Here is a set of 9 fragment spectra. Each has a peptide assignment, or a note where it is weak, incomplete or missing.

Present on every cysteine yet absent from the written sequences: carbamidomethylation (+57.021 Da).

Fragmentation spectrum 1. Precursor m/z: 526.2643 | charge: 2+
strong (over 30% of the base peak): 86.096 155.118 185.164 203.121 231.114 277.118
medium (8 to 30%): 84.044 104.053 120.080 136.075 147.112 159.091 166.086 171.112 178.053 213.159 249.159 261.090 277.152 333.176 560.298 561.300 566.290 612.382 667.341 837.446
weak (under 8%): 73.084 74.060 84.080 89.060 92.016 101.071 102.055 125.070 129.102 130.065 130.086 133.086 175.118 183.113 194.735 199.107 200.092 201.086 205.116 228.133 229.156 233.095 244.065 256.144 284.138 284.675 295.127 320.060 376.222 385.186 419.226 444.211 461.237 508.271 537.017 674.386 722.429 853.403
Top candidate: TPWTFGGGTK
Assignment confidence: favoured
Neutral mass: 1050.514 Da
Assigned peaks: 147.112 is y1, 419.226 is y5, 566.290 is y6, 667.341 is y7, 199.107 is b2, 385.186 is b3, 129.102 is y1-H2O, 130.086 is y1-NH3, 74.060 is a1, 171.112 is a2, 84.080 is immonium K-NH3, 120.080 is immonium F, 159.091 is immonium W

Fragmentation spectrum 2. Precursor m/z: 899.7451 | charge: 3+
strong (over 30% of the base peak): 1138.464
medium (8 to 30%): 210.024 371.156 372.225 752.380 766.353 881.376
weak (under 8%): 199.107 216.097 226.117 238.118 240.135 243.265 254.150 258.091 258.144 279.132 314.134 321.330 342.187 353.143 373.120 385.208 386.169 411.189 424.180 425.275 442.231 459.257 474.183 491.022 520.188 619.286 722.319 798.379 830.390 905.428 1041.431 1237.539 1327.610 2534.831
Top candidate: SQTSGSLWGLAGPTDVPCDFCSPQK at M+2
Assignment confidence: probable
Formula: C115H175N31O40S2; Protein: Tripartite motif-containing 80 (Trim80, Q3V061); Neutral mass: 2696.213 Da (M+2 peak); Order not fixed by the main ion series: S1-Q2, T3-D15, P23-K25
Assigned peaks: 372.225 is y3, 459.257 is y4, 619.286 is y5, 766.353 is y6, 881.376 is y7, 1041.431 is y8, 1138.464 is y9, 1237.539 is y10, 216.097 is b2, 258.144 is y2-NH3, 442.231 is y4-NH3, 386.169 is b4-H2O, 199.107 is int PT, 226.117 is int PQ, 258.091 is int PC, 314.134 is int PTD, 371.156 is int GPTD, 373.120 is int PCD, 520.188 is int PCDF

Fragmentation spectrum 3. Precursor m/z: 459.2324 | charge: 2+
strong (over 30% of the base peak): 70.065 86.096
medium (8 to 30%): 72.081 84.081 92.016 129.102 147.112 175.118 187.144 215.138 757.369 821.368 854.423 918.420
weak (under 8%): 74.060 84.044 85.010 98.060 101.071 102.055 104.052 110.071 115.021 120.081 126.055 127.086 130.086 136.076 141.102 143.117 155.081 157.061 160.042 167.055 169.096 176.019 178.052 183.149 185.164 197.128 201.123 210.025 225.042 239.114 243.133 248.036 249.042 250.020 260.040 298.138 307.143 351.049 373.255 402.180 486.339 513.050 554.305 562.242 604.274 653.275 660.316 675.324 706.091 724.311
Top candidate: no peptide assigned
Neutral mass: 916.450 Da

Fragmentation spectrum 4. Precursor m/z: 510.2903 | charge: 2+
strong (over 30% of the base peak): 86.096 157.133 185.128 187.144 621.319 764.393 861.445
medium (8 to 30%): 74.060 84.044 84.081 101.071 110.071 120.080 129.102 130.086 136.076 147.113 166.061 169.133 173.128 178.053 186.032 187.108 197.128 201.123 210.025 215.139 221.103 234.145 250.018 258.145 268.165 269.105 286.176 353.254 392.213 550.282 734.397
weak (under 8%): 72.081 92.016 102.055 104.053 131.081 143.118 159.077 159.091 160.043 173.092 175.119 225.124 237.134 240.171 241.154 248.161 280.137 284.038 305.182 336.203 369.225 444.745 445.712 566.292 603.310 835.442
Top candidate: LATIAGTSGTK
Assignment confidence: secure
Formula: C43H78N12O16; Protein: Unconventional myosin-XVIIIa (Myo18a, Q9JMH9); Neutral mass: 1018.566 Da; Specificity: one end was not made by the enzyme; Order not fixed by the main ion series: L1-A2, G6-T7
Assigned peaks: 147.113 is y1, 248.161 is y2, 305.182 is y3, 392.213 is y4, 550.282 is y6, 621.319 is y7, 734.397 is y8, 185.128 is b2, 286.176 is b3, 129.102 is y1-H2O, 130.086 is y1-NH3, 603.310 is y7-H2O, 444.745 is y10-H2O^2+, 268.165 is b3-H2O, 157.133 is a2, 131.081 is int GT-CO, 159.077 is int GT, 173.092 is int AT, 187.144 is int TI-CO, 197.128 is int TI-H2O, 215.139 is int TI, 74.060 is immonium T, 84.081 is immonium K-NH3, 86.096 is immonium L/I

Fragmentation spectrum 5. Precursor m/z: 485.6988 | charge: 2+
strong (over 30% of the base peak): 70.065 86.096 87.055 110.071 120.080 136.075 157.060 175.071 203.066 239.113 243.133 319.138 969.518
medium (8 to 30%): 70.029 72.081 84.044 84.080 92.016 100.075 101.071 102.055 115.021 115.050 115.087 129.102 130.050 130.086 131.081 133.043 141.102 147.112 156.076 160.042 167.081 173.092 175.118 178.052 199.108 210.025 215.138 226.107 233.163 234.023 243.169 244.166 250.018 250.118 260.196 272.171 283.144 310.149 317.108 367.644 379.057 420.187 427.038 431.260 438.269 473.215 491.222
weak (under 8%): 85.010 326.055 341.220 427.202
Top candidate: SDNYATHY
Assignment confidence: favoured
Neutral mass: 969.383 Da
Assigned peaks: 319.138 is y2, 420.187 is y3, 491.222 is y4, 203.066 is b2, 317.108 is b3, 473.215 is y4-H2O, 175.071 is a2, 310.149 is int ATH, 87.055 is immonium N, 110.071 is immonium H, 136.075 is immonium Y

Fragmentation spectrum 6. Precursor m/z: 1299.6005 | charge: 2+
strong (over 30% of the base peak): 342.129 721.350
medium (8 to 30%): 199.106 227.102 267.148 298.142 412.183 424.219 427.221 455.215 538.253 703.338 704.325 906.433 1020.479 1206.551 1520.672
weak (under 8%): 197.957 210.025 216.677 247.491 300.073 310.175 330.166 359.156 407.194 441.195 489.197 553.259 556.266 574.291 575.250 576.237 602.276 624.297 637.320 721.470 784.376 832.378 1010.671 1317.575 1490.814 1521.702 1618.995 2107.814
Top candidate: FFPEDITVEWQWNGQPAENYK
Assignment confidence: probable
Formula: C122H164N28O36; Neutral mass: 2597.186 Da; Specificity: one end was not made by the enzyme; Order not fixed by the main ion series: F1-Q11, G14-Q15, Y20-K21
Assigned peaks: 310.175 is y2, 424.219 is y3, 553.259 is y4, 624.297 is y5, 721.350 is y6, 906.433 is y8, 1020.479 is y9, 1206.551 is y10, 407.194 is y3-NH3, 703.338 is y6-H2O, 704.325 is y6-NH3, 1317.575 is y11-NH3, 832.378 is b7-H2O, 267.148 is a2, 199.106 is int PE-CO, 227.102 is int PE, 330.166 is int DIT, 342.129 is int PED, 412.183 is int PAEN, 455.215 is int PEDI, 489.197 is int FPED

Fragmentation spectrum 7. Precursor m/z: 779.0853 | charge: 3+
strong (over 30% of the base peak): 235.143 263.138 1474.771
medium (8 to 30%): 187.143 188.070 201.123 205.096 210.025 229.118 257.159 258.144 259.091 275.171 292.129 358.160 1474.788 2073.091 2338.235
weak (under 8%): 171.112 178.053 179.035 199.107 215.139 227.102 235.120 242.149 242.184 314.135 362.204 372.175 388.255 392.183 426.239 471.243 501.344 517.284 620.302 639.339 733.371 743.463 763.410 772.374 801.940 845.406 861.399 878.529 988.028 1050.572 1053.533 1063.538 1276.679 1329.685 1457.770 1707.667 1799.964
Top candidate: VYVEELKPTPEGDLEILLQK, carrying a sodium ion in place of a proton (+21.982 Da) at an undetermined site
Assignment confidence: probable
Protein: Beta-lactoglobulin (LGB, P02754); Neutral mass: 2334.234 Da
Assigned peaks: 275.171 is y2, 388.255 is y3, 501.344 is y4, 878.529 is y7, 1050.572 is y9, 1276.679 is y11, 1474.771 is y13, 801.940 is y14^2+, 2073.091 is y18, 263.138 is b2, 362.204 is b3, 620.302 is b5, 733.371 is b6, 861.399 is b15^2+, 257.159 is y2-H2O, 258.144 is y2-NH3, 517.284 is y9-NH3^2+, 1457.770 is y13-NH3, 471.243 is b8-NH3^2+, 235.143 is a2, 171.112 is int PT-CO, 199.107 is int PT, 201.123 is int VE-CO, 227.102 is int PE, 229.118 is int VE, 242.149 is int LQ, 242.184 is int LK, 259.091 is int EE, 358.160 is int VEE, 372.175 is int EEL, 392.183 is int YVE

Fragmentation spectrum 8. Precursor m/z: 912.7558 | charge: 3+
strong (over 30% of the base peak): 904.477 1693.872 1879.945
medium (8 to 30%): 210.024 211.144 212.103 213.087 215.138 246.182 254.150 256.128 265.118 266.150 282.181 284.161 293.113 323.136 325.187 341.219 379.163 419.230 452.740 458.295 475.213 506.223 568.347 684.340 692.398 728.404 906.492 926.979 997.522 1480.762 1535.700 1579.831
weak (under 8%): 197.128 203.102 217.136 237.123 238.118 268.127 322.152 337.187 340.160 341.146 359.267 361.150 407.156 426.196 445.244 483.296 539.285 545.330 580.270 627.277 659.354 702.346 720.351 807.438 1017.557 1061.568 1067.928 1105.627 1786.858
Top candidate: SDGFVYCPVNDATYEIPDFSPTIK at M+1
Assignment confidence: probable
Formula: C124H179N27O41S; Protein: WD repeat-containing protein 19 (Wdr19, Q3UGF1); Neutral mass: 2735.246 Da (M+1 peak); Order not fixed by the main ion series: S1-F4, Y6-E15, P17-D18, P21-K24
Assigned peaks: 458.295 is y4, 545.330 is y5, 692.398 is y6, 904.477 is y8, 452.740 is y8^2+, 1017.557 is y9, 407.156 is b4, 506.223 is b5, 379.163 is a4, 426.196 is int PVND

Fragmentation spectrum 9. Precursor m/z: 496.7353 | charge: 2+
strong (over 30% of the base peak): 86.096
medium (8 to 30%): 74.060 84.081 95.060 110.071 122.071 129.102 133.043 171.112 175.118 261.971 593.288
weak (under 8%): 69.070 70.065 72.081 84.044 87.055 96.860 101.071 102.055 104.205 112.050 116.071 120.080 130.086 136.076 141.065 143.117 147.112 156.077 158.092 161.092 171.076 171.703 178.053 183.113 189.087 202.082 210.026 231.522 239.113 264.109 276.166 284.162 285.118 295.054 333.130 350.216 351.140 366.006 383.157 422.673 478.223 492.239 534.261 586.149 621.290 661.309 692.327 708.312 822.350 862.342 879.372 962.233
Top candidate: IGNDTSETR
Assignment confidence: secure
Formula: C38H65N13O18; Protein: Protein-glutamine gamma-glutamyltransferase 2 (Tgm2, P21981); Neutral mass: 991.456 Da; Specificity: one end was not made by the enzyme; Order not fixed by the main ion series: S6-E7
Assigned peaks: 175.118 is y1, 276.166 is y2, 492.239 is y4, 593.288 is y5, 708.312 is y6, 822.350 is y7, 879.372 is y8, 171.112 is b2, 158.092 is y1-NH3, 862.342 is y8-NH3, 383.157 is b4-NH3, 143.117 is a2, 161.092 is int TS-CO, 171.076 is int TS-H2O, 189.087 is int TS, 74.060 is immonium T, 84.044 is immonium E-H2O, 86.096 is immonium L/I, 87.055 is immonium N, 102.055 is immonium E

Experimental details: The sample was taken from Mus musculus. Protease used: trypsin. The instrument was Q Exactive HF. Fragment m/z values are singly charged equivalents where a charge could be assigned, and as recorded otherwise.